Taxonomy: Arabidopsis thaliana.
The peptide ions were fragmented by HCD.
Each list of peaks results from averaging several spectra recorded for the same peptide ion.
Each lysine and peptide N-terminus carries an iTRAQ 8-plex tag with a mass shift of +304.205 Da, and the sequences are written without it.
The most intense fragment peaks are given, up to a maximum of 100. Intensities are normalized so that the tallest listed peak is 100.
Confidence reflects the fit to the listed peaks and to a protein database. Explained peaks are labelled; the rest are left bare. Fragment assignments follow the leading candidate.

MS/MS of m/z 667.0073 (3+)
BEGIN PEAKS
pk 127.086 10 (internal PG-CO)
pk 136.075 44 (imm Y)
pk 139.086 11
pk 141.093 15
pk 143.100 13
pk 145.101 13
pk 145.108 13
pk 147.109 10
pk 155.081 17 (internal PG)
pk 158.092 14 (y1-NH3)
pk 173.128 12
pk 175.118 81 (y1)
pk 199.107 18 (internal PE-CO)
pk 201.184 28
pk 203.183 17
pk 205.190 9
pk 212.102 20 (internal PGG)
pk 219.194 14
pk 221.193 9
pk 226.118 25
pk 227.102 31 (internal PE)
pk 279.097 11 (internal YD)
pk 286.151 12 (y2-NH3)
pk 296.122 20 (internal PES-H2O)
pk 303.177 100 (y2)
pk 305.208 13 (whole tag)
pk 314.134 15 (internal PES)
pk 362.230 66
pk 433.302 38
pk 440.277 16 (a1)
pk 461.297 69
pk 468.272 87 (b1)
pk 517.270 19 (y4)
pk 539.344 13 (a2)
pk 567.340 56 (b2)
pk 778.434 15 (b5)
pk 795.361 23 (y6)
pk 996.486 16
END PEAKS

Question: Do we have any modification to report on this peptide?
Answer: No reportable modification.

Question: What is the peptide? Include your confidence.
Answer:
1. YVPGGPESIYDVDQR	0.99

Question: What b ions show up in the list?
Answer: b1, b2 and b5.

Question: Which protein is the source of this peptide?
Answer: Organellar oligopeptidase A, chloroplastic/mitochondrial (OOP, Q94AM1), residues 667 to 681.